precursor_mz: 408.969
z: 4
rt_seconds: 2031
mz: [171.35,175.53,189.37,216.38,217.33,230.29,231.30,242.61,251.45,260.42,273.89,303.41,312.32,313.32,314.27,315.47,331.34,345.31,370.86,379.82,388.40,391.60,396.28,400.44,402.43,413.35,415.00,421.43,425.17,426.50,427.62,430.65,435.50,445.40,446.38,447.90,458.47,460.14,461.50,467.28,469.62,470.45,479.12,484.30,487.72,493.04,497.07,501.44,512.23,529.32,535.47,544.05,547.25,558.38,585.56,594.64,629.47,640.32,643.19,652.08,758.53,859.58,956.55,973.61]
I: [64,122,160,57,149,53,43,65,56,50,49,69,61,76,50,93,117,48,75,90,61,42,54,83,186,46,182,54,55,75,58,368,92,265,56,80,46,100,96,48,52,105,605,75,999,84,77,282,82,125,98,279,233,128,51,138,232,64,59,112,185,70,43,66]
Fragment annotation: y2 +KR (303.41), y3 +V (402.43), y4 +V (501.44), y4++ (251.45), y5 +K (629.47), y5++ (315.47), y6 +E (758.53), y6++ (379.82), y7 +T (859.58), y7++ (430.65), y8 +N (973.61), y8++ (487.72), y9++ +I (544.05), y10++ +T (594.64), y11++ +D (652.08), b2 +SE (217.33), b3 +N (331.34), b5 +DT (547.25), b5-H2O (529.32)
ID: SENDTINTEKVVKR
Certainty: almost certain
Also possible: nothing close
Formula: C67H117N21O26; Calculated mass: 1631.8479 Da; Explained intensity: 49%; Backbone bonds with an ion: 11 of 13; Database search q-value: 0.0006; Precursor neutral mass: 1631.847 Da

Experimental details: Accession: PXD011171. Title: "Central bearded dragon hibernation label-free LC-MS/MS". Sample: Pogona vitticeps. Cleavage enzyme: trypsin. What were the spectra measured on? Orbitrap Fusion Lumos. The fragment scans are low resolution (about ±0.5 m/z).